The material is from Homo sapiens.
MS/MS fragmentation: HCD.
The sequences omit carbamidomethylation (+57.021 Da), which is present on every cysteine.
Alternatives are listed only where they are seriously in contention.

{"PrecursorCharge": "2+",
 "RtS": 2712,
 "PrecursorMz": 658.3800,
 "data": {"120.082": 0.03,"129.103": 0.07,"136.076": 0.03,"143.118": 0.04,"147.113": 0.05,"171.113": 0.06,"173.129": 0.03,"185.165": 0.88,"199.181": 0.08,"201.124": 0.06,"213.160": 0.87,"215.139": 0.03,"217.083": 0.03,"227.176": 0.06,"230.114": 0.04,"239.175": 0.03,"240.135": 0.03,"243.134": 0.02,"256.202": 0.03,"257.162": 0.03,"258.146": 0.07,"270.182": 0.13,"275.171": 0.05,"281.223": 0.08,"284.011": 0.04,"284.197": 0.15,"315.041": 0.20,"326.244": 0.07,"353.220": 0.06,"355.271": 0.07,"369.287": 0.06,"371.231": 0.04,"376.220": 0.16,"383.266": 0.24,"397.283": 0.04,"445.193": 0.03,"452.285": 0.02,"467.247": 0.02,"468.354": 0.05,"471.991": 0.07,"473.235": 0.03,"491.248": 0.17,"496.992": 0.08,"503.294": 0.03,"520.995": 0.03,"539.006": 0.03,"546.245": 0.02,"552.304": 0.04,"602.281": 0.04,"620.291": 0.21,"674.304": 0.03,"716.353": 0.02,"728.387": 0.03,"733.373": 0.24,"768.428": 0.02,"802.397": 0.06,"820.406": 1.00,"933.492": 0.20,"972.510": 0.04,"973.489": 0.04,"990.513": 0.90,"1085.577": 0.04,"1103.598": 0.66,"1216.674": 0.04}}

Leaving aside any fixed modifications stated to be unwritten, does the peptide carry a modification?
The answer is no.

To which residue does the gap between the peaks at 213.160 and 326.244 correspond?
The difference is 113.084, which corresponds to leucine or isoleucine (L/I), residue mass 113.084.

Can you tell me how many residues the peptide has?
Number of residues: 12.

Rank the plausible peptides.
1) VLLGISLEDTQK [99%]

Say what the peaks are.
y1-H2O (129.103) | internal LG-CO (143.118) | y1 (147.113) | internal LG (171.113) | internal IS-CO (173.129) | a2 (185.165) | internal LL-CO (199.181) | internal IS (201.124) | b2 (213.160) | internal LE-CO (215.139) | internal DT (217.083) | internal LL (227.176) | internal TQ (230.114) | internal LE (243.134) | y2-H2O (257.162) | y2-NH3 (258.146) | y2 (275.171) | internal LLG (284.197) | b3 (326.244) | a4 (355.271) | internal LGIS (371.231) | y3 (376.220) | b4 (383.266) | internal LLGI (397.283) | internal SLED (445.193) | y8^2+ (467.247) | y4-H2O (473.235) | y4 (491.248) | y10^2+ (552.304) | y5-H2O (602.281) | y5 (620.291) | y6-NH3 (716.353) | y6 (733.373) | y7-H2O (802.397) | y7 (820.406) | y8 (933.492) | y9-H2O (972.510) | y9-NH3 (973.489) | y9 (990.513) | y10-H2O (1085.577) | y10 (1103.598) | y11 (1216.674)